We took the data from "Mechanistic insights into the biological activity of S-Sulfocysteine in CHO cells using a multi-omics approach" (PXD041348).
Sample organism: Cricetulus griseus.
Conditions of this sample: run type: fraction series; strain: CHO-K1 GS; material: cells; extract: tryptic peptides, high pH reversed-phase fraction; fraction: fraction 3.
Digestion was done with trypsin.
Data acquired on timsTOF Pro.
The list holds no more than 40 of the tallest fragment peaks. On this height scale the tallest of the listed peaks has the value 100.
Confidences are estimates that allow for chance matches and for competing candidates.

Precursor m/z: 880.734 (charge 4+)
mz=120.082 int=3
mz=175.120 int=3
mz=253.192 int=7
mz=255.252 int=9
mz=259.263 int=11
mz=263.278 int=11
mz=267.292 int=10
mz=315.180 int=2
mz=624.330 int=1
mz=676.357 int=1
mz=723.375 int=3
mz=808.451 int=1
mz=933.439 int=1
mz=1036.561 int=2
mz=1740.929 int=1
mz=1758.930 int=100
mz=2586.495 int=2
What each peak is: {"676.357": "b5", "933.439": "b7"}
Candidate: [TMTpro]-AGGGEPC[Carbamidomethyl]PPEAAVC[Carbamidomethyl]LLDGSK[TMTpro]PLNLGK[TMTpro] [0.60]
Measured neutral mass: 3518.907 Da
Further peaks fit a co-eluting peptide: [TMTpro]-GDFIALDLGGSSFR [z=2] - y1 175.120, b3 624.330, y7 723.375, b5 808.451, b7 1036.561